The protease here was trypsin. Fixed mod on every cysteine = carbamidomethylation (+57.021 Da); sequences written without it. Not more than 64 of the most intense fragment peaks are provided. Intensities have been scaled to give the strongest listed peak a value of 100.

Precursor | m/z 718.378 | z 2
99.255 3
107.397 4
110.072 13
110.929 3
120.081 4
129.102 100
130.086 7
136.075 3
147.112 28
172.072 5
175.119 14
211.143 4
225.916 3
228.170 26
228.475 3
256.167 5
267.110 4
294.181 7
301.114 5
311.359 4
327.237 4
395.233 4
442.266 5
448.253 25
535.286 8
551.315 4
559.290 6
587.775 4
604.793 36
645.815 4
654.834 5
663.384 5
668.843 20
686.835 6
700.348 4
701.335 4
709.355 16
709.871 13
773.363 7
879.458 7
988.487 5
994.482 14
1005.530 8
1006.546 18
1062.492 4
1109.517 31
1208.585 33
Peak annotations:
- 120.081: Imm-F
- 129.102: y1-H2O
- 130.086: y1-NH3
- 147.112: y1
- 211.143: b2-NH3
- 228.170: b2
- 294.181: y2
- 327.237: b3
- 442.266: b4
- 448.253: y4
- 535.286: y5
- 604.793: y11 2+
- 663.384: y6
- 668.843: y12 2+
- 709.871: precursor-NH3 2+
- 773.363: b7
- 879.458: y8
- 988.487: b9
- 994.482: y9
- 1109.517: y10
- 1208.585: y11
Putative peptide: VKVDDTDKSPGFK
Chance of being right: 99%
Alternatives: n/a
Modifications: none
Explained intensity: 71%
Backbone bonds with an ion: 10 of 12
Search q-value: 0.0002